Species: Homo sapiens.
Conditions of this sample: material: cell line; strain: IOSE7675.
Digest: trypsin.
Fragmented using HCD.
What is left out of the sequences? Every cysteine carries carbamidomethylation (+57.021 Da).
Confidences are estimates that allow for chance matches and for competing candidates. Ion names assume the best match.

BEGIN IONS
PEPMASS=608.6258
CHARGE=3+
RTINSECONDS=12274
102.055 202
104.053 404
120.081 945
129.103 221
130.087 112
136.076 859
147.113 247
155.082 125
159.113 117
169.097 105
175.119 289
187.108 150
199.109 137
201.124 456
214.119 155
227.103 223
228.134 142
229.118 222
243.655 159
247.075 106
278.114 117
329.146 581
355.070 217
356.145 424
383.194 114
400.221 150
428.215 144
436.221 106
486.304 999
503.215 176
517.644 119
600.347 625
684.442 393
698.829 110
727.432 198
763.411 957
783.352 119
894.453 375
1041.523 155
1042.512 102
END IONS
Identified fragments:
* 175.119 = y1 +R
* 486.304 = y4 +PLT
* 243.655 = y4 2+
* 600.347 = y5 +N
* 763.411 = y6 +Y
* 894.453 = y7 +M
* 1041.523 = y8 +F
* 698.829 = y11 2+ +PEE
* 214.119 = b2 +VN
* 329.146 = b3 +D
* 428.215 = b4 +V
* 783.352 = b7 +PEE
* 400.221 = a4
* 199.109 = internal PE-CO
* 227.103 = internal PE
* 278.114 = internal YN
* 356.145 = internal PEE
* 503.215 = internal PEEF
* 102.055 = imm. E
* 104.053 = imm. M
* 120.081 = imm. F
* 136.076 = imm. Y
Proposed peptide: VNDVPEEFMYNPLTR
Est. probability: 99%
Modifications: none
Calculated monoisotopic mass: 1822.8560 Da
Mass error: -0.2 ppm
Share of listed intensity explained: 72%
Bonds covered: 9 of 14
Species: Homo sapiens